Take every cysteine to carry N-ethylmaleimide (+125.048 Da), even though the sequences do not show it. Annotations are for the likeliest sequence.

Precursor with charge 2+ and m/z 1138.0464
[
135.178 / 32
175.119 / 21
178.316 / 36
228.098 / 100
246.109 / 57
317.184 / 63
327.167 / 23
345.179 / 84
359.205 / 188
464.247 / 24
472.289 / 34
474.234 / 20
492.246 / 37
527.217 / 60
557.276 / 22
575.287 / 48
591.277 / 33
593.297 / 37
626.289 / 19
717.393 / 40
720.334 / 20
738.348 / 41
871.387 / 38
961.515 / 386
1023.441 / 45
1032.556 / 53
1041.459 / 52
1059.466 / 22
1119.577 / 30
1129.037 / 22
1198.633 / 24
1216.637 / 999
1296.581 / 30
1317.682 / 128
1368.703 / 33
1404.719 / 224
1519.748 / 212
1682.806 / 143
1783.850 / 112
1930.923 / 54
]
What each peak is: {"175.119": "y1", "359.205": "y3", "472.289": "y4", "717.393": "y7", "961.515": "y9", "1032.556": "y10", "1119.577": "y11", "1216.637": "y12", "1317.682": "y13", "1404.719": "y14", "1519.748": "y15", "1682.806": "y16", "1783.850": "y17", "1930.923": "y18", "246.109": "b3", "345.179": "b4", "492.246": "b5", "593.297": "b6", "871.387": "b8", "1059.466": "b10", "1198.633": "y12-H2O", "228.098": "b3-H2O", "327.167": "b4-H2O", "474.234": "b5-H2O", "575.287": "b6-H2O", "738.348": "b7-H2O", "1041.459": "b10-H2O", "1296.581": "b13-H2O", "317.184": "a4", "1129.037": "precursor-H2O(2+)", "527.217": "internal FTYD", "557.276": "internal PSAPFG"}
Leading candidate: SSAVFTYDSTPSAPFGSTLPSR - high
Modifications: none; Calculated monoisotopic mass: 2274.0804 Da; Intensity explained: 93%; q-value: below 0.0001; Cleavage: one end was not made by the enzyme; Order not fixed by the main ion series: S1-A3, P14-F15, G16-T18, P20-S21

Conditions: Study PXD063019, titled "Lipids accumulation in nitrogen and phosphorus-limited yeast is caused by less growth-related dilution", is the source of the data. Species in the dataset: Yarrowia lipolytica and Rhodotorula toruloides. Recorded for this sample: strain: IFO0880; material: cells; method: label-free data-dependent acquisition, Orbitrap Fusion Lumos. Enzymatic digestion was performed using trypsin. Fragmented using HCD.